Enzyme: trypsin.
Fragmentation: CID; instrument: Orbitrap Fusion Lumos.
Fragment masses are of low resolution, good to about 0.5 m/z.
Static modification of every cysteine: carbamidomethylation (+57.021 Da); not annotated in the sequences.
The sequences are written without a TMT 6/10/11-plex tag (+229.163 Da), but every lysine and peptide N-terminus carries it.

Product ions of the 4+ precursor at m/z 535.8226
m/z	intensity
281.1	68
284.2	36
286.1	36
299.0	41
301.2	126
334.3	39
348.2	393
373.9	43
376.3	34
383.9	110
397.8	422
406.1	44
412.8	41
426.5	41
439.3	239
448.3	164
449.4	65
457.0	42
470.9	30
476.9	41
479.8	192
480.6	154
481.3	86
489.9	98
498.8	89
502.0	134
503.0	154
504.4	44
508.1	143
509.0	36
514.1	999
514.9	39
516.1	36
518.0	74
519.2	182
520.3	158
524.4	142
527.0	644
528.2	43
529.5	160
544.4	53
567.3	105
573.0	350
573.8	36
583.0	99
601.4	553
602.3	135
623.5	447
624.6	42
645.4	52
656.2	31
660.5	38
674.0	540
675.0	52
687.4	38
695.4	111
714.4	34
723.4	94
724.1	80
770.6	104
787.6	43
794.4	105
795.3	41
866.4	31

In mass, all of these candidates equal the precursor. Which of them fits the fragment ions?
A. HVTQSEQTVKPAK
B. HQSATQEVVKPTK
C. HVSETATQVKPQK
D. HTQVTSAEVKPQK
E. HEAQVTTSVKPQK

(E)
The counts of b and y ions that match are 11 for A, 4 for B, 9 for C, 14 for D and 22 for E.

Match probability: 99%
Identified fragments:
376.3 → y1
504.4 → y2
601.4 → y3
301.2 → y3^2+
529.5 → y5^2+
573.0 → y6^2+
623.5 → y7^2+
674.0 → y8^2+
723.4 → y9^2+
787.6 → y10^2+
567.3 → b3
695.4 → b4
348.2 → b4^2+
794.4 → b5
397.8 → b5^2+
448.3 → b6^2+
498.8 → b7^2+
770.6 → b10^2+
514.1 → b10^3+
439.3 → b6-18^2+
489.9 → b7-18^2+
602.3 → y3 isotope
795.3 → b5 isotope